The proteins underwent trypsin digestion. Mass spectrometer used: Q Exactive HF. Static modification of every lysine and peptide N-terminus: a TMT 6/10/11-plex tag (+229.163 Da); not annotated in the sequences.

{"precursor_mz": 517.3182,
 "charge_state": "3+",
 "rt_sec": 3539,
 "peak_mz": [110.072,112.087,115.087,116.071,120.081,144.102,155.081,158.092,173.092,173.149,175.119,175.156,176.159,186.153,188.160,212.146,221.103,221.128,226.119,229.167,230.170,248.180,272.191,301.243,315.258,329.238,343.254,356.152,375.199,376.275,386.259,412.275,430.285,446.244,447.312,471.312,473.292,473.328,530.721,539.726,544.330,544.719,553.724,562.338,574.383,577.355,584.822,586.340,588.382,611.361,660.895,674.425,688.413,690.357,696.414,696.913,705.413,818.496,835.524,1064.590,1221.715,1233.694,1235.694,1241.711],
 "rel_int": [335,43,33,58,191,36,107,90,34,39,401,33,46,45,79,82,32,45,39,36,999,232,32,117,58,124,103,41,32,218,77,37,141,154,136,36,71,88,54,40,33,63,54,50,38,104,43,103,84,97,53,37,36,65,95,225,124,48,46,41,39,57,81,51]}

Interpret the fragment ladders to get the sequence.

The precursor at m/z 517.3182, charge 3+, has a neutral mass of 1548.933 Da.

y series | from C-terminus | start H2O + H+ (19.018):
y1 175.119: +156.101 = R
y3 375.199: +200.080 = a gap that may be A + E, or C + P (this step gives no order)
y ion 1221.715: +846.516 = a gap (residues unknown)
Taking the last y ion from MH+ leaves 328.23 = V with the terminal +229.16

The b series is read from the N-terminus and starts from a proton (1.007):
b1 329.238: +328.231 = V with the terminal +229.16
b2 430.285: +101.047 = T
b3 577.355: +147.070 = F
b4 705.413: +128.058 = Q
b5 818.496: +113.083 = L/I

From b 818.496, y 375.199 and the neutral mass: 357.25 = K(+229.16)

Partial sequence: VTFQLK<200.080>R. Each L may be isoleucine.

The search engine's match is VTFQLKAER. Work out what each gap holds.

The gap of 200.080 is AE, calculated 200.080.
Its calculated mass is 1548.939 Da, and the precursor gives 1548.933.

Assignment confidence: 99%
Matched peaks: imm(R-NH3) (112.087), imm(F) (120.081), y1-NH3 (158.092), y1 (175.119), whole tag (230.170), a1 (301.243), b1 (329.238), y3 (375.199), b2-H2O (412.275), b2 (430.285), b3 (577.355), b6^2 (588.382), y8^2 (611.361), b4 (705.413), b5 (818.496), y8 (1221.715)